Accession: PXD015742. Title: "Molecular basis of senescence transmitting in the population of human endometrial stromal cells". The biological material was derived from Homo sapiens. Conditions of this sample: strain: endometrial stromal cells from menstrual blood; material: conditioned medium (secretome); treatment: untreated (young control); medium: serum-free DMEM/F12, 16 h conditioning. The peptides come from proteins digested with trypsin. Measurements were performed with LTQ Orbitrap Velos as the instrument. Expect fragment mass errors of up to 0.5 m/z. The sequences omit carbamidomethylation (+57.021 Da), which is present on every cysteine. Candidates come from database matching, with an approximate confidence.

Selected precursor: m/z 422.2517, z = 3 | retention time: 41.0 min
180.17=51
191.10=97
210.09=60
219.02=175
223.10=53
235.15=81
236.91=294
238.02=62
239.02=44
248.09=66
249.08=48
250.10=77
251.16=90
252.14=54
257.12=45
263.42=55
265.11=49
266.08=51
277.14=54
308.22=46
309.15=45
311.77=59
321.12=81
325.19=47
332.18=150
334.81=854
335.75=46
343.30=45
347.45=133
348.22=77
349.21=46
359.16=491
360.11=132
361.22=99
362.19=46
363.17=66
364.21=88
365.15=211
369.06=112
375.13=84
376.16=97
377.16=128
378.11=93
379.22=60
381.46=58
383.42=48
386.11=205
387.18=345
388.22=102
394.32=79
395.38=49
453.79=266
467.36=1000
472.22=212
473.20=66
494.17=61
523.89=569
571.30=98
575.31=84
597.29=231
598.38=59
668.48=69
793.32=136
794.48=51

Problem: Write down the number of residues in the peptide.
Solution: 12 residues.

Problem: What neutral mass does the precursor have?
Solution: That works out to 1263.733 Da: (m/z − 1.00728) × 3.

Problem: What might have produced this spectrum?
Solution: AFIPPAPVLPSR
P(correct): 0.99
Could also be: nothing close

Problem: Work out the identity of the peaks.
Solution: a2 191.10; b2 219.02; b3 332.18; y6²⁺ 334.81; y3 359.16; y3+i 360.11; b9²⁺ 453.79; y9²⁺ 467.36; y4 472.22; y4+i 473.20; y10²⁺ 523.89; y5 571.30; b6 or y11²⁺ 597.29; y6 668.48; b8 793.32; b8+i 794.48

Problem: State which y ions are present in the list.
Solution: y3, y4, y5, y6, y9 and y10.

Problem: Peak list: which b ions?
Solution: b2, b3, b8 and b9.

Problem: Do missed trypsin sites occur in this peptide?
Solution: No missed sites.